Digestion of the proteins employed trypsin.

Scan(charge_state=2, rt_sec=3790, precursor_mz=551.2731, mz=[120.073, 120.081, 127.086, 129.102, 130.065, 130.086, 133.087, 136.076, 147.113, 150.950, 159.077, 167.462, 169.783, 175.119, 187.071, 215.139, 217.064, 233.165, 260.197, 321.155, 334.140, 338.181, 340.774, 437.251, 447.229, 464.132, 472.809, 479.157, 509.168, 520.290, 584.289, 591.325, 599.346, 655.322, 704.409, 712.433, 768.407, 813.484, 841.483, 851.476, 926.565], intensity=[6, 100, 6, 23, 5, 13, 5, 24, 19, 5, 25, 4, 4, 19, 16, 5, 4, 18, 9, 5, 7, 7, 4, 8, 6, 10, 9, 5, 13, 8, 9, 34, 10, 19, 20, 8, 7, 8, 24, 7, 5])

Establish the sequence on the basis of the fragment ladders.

At charge 2+, a precursor m/z of 551.2731 gives a neutral mass of 1100.532 Da.

y fragments, read from the C-terminus, starting with one water and one proton (19.018):
y1 175.119: +156.101 = R
y2 338.181: +163.062 = Y
y3 437.251: +99.070 = V
y4 584.289: +147.038 = M(+15.99)
y5 655.322: +71.033 = A
y6 768.407: +113.085 = L/I
How far from the last y ion to MH+? 333.13 = possibly F + W, or M(+15.99) + W (order not shown)

For the b series, read from the N-terminus and start from a proton (1.007):
b? 187.071: +186.064 = possibly W, or A + D, or E + G (order not shown)
b? 334.140: +147.069 = F
b? 447.229: +113.089 = L/I

What the steps support is <186.064>FLAM(ox)VYR; they leave the rest open. I and L are not distinguished.

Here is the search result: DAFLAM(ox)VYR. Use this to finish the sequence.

- DA: calculated 186.064, observed 186.064
Whole peptide: calculated 1100.532 Da, measured 1100.532.

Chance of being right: 0.99
Identified fragments:
* 120.081 = immonium F
* 136.076 = immonium Y
* 159.077 = a2+
* 175.119 = y1+
* 187.071 = b2+
* 321.155 = y2-NH3+
* 334.140 = b3+
* 338.181 = y2+
* 437.251 = y3+
* 447.229 = b4+
* 520.290 = y4-CH4SO+
* 584.289 = y4+
* 591.325 = y5-CH4SO+
* 655.322 = y5+
* 704.409 = y6-CH4SO+
* 768.407 = y6+
* 851.476 = y7-CH4SO+